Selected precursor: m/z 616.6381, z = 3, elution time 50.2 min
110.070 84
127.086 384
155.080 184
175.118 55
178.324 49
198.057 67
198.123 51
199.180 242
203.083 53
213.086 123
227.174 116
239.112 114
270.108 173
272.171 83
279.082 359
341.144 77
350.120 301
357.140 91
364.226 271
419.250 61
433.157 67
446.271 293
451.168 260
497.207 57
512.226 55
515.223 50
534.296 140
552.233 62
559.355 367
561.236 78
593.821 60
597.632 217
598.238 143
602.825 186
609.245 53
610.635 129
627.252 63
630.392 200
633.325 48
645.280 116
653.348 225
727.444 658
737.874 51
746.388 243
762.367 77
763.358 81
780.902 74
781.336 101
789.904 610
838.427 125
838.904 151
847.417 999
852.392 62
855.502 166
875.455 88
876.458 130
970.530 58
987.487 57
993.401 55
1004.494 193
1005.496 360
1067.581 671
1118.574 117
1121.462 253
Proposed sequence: GPDSWTHPDQPALTVAR
Certainty: 99%
Lower-ranked matches: -
PTMs: none
Formula: C81H122N24O26
Precursor error: -2.0 ppm
Intensity explained: 70%
Backbone bonds with an ion: 14 of 16
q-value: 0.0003
Order not fixed by the main ion series: T14-A16
Explained peaks:
110.070 84 imm. H
127.086 384 a2
155.080 184 b2
175.118 55 y1
178.324 49 none
198.057 67 none
198.123 51 none
199.180 242 none
203.083 53 none
213.086 123 int. PD
227.174 116 none
239.112 114 int. TH
270.108 173 b3
272.171 83 none
279.082 359 none
341.144 77 int. PDQ
350.120 301 none
357.140 91 b4
364.226 271 y7++
419.250 61 y8-H2O++
433.157 67 none
446.271 293 y4
451.168 260 none
497.207 57 b9++
512.226 55 int. SWTH
515.223 50 none
534.296 140 y10++
552.233 62 b10-H2O++
559.355 367 y5
561.236 78 b10++
593.821 60 y11-H2O++
597.632 217 y16+++
598.238 143 none
602.825 186 y11++
609.245 53 none
610.635 129 parent-H2O+++
627.252 63 none
630.392 200 y6
633.325 48 none
645.280 116 b12++
653.348 225 y12++
727.444 658 y7
737.874 51 y13-NH3++
746.388 243 y13++
762.367 77 none
763.358 81 none
780.902 74 y14-H2O++
781.336 101 none
789.904 610 y14++
838.427 125 none
838.904 151 y15-NH3++
847.417 999 y15++
852.392 62 none
855.502 166 y8
875.455 88 none
876.458 130 none
970.530 58 y9
987.487 57 none
993.401 55 b9
1004.494 193 none
1005.496 360 none
1067.581 671 y10
1118.574 117 none
1121.462 253 b10

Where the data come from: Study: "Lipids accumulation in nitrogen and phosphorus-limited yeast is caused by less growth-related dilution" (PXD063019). Organisms in this study: Yarrowia lipolytica and Rhodotorula toruloides. The digestion used trypsin. These are HCD spectra.